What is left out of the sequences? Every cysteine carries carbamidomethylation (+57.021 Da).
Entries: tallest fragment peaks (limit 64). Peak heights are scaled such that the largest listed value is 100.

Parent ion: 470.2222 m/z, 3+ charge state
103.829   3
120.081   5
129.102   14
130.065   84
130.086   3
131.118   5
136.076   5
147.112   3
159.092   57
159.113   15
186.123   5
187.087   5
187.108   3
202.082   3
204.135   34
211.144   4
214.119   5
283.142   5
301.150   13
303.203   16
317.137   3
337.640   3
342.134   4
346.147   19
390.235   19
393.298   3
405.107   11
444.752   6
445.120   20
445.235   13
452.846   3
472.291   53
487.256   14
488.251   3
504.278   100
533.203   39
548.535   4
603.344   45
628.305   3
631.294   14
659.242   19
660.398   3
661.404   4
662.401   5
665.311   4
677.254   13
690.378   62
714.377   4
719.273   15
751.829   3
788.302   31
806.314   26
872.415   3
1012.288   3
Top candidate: KCDEWSVNSVGK
Confidence in the match: secure
Formula: C59H93N17O21S
Theoretical neutral mass: 1407.6453 Da
Bond coverage: 8 of 11
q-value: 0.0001
Species: Homo sapiens
Measured neutral mass: 1407.645 Da
Assigned peaks:
- y1-H2O, 129.102
- y1-NH3, 130.086
- y1, 147.112
- imm W, 159.092
- y2-H2O, 186.123
- y2-NH3, 187.108
- int NS, 202.082
- y2, 204.135
- int VN, 214.119
- int SVN-H2O, 283.142
- int SVN, 301.150
- y3, 303.203
- y4, 390.235
- int CDE, 405.107
- y5-NH3, 487.256
- y5, 504.278
- b4, 533.203
- y6, 603.344
- y7, 690.378
- b6-H2O, 788.302
- b6, 806.314

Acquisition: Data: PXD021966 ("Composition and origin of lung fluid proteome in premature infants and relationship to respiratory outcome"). Sample origin: Homo sapiens. Recorded for this sample: material: tracheal aspirate; clinical group: intubated premature infant with lung injury. Peptides were generated by digestion with trypsin. Acquired on Q Exactive with HCD.